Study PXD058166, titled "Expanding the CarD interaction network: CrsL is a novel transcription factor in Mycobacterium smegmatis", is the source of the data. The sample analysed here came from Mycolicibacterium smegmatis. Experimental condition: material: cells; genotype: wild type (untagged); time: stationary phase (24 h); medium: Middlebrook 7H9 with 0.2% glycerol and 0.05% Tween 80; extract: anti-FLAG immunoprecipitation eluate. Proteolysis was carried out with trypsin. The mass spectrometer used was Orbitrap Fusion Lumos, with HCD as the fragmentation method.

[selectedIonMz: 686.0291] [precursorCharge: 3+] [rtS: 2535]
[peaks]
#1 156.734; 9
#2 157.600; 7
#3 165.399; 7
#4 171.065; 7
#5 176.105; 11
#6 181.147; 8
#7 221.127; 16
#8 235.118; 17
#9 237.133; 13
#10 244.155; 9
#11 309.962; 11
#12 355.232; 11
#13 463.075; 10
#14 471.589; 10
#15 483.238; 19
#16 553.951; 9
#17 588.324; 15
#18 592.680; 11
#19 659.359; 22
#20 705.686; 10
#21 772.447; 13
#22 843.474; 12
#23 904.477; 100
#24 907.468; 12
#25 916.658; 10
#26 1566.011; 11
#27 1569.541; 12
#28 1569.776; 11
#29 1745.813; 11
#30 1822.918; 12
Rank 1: FTPTRPGAGQEAAIAWLNR
Match confidence: fairly confident
Lower-ranked matches: none
Intensity explained: 41%; Bond coverage: 5 of 18
Peak labels: y17++ (904.48) | y5 (659.36) | a2 (221.13) | y4 (588.32) | y6 (772.45) | y7 (843.47)